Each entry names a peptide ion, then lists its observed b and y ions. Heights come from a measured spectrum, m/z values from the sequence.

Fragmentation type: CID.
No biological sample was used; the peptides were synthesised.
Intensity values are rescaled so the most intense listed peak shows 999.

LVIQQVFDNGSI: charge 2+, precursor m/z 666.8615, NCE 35
	652.294	999 "y6"
	681.429	761 "b6"
	828.498	340 "b7"
	505.225	293 "y5"
	582.361	182 "b5"
	751.362	180 "y7"
	1007.479	167 "y9"
	943.525	113 "b8"
	454.302	104 "b4"
	879.421	79 "y8"
	326.244	68 "b3"
	1201.621	65 "b11"
	1114.589	48 "b10"
	213.160	45 "b2"
	1057.568	45 "b9"
	390.198	36 "y4"
	276.155	20 "y3"
	219.134	13 "y2"
	1120.563	7 "y10"
	1219.632	2 "y11"

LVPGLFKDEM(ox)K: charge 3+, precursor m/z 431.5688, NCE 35
	213.160	999 "b2"
	590.308	53 "y10²⁺"
	294.148	28 "y2"
	423.191	18 "y3"
	492.247	16 "y8²⁺"
	500.279	15 "b9²⁺"
	538.218	7 "y4"
	813.381	2 "y6"
	573.797	2 "b10²⁺"
	463.736	2 "y7²⁺"
	666.313	2 "y5"
	147.113	2 "y1"
	147.578	2 "y2²⁺"
	310.213	2 "b3"
	333.660	1 "y5²⁺"
	269.613	1 "y4²⁺"
	480.318	1 "b5"
	367.234	1 "b4"
	627.386	1 "b6"
	755.481	1 "b7"
	926.465	1 "y7"

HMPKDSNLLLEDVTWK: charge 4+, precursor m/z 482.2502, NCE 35
	518.766	999 "b9²⁺"
	697.343	700 "b12²⁺"
	575.308	658 "b10²⁺"
	462.224	579 "b8²⁺"
	609.281	565 "b5"
	434.240	471 "y3"
	426.889	417 "b11³⁺"
	383.874	410 "b10³⁺"
	465.231	386 "b12³⁺"
	648.335	346 "y5"
	777.378	229 "y6"
	445.735	215 "y7²⁺"
	346.180	200 "b9³⁺"
	498.254	191 "b13³⁺"
	615.840	175 "y10²⁺"
	389.193	159 "y6²⁺"
	324.671	156 "y5²⁺"
	890.440	152 "b15²⁺"
	890.462	152 "y7"
	639.829	149 "b11²⁺"
	531.936	149 "b14³⁺"
	533.308	147 "y4"
	267.158	72 "y4²⁺"
	405.682	67 "b7²⁺"
	553.298	67 "y14³⁺"
	333.192	66 "y2"
	596.978	58 "y15³⁺"
	308.485	44 "b8³⁺"
	366.159	42 "b3"
	147.113	39 "y1"
	746.877	37 "b13²⁺"
	659.356	28 "y11²⁺"
	269.107	23 "b2"
	502.277	21 "y8²⁺"
	696.313	19 "b6"
	797.401	17 "b14²⁺"
	494.254	16 "b4"
	167.100	13 "y2²⁺"
	270.790	9 "b7³⁺"
	305.144	9 "b5²⁺"
	829.443	5 "y14²⁺"
	203.765	3 "b5³⁺"
	810.356	2 "b7"
	1003.546	2 "y8"
	923.440	2 "b8"
	894.964	1 "y15²⁺"
	1036.524	1 "b9"